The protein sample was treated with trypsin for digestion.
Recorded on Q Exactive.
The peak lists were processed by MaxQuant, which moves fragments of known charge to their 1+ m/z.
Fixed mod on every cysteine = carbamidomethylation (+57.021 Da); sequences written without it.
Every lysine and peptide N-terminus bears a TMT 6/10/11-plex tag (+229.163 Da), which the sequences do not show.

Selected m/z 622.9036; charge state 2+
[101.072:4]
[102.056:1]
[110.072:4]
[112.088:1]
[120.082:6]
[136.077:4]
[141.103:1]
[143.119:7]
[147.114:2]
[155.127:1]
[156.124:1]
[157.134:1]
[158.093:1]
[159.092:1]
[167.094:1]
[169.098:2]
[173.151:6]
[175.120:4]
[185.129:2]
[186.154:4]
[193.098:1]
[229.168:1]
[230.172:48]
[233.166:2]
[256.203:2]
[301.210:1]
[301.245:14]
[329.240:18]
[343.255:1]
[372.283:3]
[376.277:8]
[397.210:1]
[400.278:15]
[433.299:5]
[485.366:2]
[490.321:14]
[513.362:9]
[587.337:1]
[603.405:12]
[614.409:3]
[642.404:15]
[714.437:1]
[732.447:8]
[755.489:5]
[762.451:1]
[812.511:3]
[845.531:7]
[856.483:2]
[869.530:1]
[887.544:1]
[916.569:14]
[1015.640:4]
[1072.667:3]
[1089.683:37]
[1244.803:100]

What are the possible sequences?
VALELGGK
Reliability: 99%

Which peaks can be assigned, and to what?
y1 = 376.277, y2 = 433.299, y3 = 490.321, y4 = 603.405, y5 = 732.447, y6 = 845.531, y7 = 916.569, b1 = 329.240, b2 = 400.278, b3 = 513.362, b4 = 642.404, b5 = 755.489, b6 = 812.511, b7 = 869.530, y5-H2O = 714.437, a1 = 301.245, a2 = 372.283, a3 = 485.366, a4 = 614.409, precursor = 1244.803, immonium E = 102.056, intact tag = 230.172

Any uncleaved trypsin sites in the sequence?
None present.

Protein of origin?
Aldehyde dehydrogenase family protein (H16_A1919, Q0KAF1), residues 242 to 249.

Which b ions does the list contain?
b1, b2, b3, b4, b5, b6 and b7.